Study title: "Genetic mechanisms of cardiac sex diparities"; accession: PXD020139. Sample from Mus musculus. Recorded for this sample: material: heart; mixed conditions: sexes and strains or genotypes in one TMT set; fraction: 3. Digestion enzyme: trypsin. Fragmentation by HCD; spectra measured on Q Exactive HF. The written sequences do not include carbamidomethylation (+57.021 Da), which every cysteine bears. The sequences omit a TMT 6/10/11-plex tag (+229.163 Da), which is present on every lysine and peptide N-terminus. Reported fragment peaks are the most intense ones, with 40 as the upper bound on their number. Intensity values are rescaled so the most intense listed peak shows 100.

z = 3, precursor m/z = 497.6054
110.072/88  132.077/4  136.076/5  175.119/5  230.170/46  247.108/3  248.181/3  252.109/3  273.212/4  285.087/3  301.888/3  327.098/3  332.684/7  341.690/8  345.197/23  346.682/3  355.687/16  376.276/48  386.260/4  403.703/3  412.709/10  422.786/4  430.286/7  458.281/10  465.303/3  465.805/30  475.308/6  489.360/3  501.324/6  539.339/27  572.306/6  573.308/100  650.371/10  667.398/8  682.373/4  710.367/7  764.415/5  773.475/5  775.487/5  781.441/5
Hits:
  DIDHNQYK: 0.99
PTMs: only the fixed ones | Formula: C60[13C]8H105N15[15N]2O20 | Share of listed intensity explained: 79% | Neutral mass: 1489.794 Da | Peptide ends: one end was not made by the enzyme
Fragment matches:
110.072/88(Imm-H)  132.077/4(?)  136.076/5(Imm-Y)  175.119/5(?)  230.170/46(tag ion)  247.108/3(?)  248.181/3(?)  252.109/3(internal HN)  273.212/4(?)  285.087/3(?)  301.888/3(?)  327.098/3(?)  332.684/7(?)  341.690/8(?)  345.197/23(b1)  346.682/3(b4-H2O^2)  355.687/16(b4^2)  376.276/48(y1)  386.260/4(?)  403.703/3(b5-H2O^2)  412.709/10(b5^2)  422.786/4(?)  430.286/7(a2)  458.281/10(b2)  465.303/3(?)  465.805/30(?)  475.308/6(?)  489.360/3(?)  501.324/6(?)  539.339/27(y2)  572.306/6(?)  573.308/100(b3)  650.371/10(y3-NH3)  667.398/8(y3)  682.373/4(a4)  710.367/7(b4)  764.415/5(y4-NH3)  773.475/5(?)  775.487/5(?)  781.441/5(y4)